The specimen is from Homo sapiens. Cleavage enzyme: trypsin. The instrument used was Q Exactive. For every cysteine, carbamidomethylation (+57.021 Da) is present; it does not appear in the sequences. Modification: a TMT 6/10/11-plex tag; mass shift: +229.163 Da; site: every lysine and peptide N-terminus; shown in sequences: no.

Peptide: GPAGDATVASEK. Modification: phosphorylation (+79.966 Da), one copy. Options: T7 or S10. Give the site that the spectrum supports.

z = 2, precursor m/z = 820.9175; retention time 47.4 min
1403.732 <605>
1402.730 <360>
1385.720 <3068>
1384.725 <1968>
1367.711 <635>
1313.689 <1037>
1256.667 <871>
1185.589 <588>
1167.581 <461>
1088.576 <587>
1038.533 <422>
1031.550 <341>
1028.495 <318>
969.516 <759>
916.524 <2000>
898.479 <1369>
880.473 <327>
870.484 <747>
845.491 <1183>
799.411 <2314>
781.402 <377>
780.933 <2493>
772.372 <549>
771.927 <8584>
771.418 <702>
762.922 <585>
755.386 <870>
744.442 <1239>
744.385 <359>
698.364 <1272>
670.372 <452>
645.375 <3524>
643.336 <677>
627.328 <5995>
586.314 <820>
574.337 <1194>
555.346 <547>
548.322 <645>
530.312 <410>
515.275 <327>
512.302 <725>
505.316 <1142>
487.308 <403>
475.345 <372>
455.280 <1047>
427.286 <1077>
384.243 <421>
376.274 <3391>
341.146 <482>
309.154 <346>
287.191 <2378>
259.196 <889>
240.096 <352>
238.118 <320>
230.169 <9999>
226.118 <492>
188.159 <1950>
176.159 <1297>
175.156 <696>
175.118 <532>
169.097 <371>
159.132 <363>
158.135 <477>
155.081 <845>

Placement on S10 fits b7 at 799.411, b8 at 898.479 and b9 at 969.516; placement on T7 does not. The site is S10: GPAGDATVAS[Phospho]EK.

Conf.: confident, 99%
Labelled peaks: 376.274 [y1], 505.316 [y2], 287.191 [b1], 384.243 [b2], 455.280 [b3], 512.302 [b4], 627.328 [b5], 698.364 [b6], 799.411 [b7], 898.479 [b8], 969.516 [b9], 487.308 [y2-H2O], 574.337 [y3-H3PO4], 645.375 [y4-H3PO4], 744.442 [y5-H3PO4], 845.491 [y6-H3PO4], 916.524 [y7-H3PO4], 1031.550 [y8-H3PO4], 1088.576 [y9-H3PO4], 1256.667 [y11-H3PO4], 781.402 [b7-H2O], 880.473 [b8-H2O], 1038.533 [b10-H3PO4], 1167.581 [b11-H3PO4], 259.196 [a1], 427.286 [a3], 670.372 [a6], 771.418 [a7], 870.484 [a8], 771.927 [precursor-H3PO4++], 169.097 [int. PA], 226.118 [int. PAG], 341.146 [int. PAGD], 230.169 [intact tag]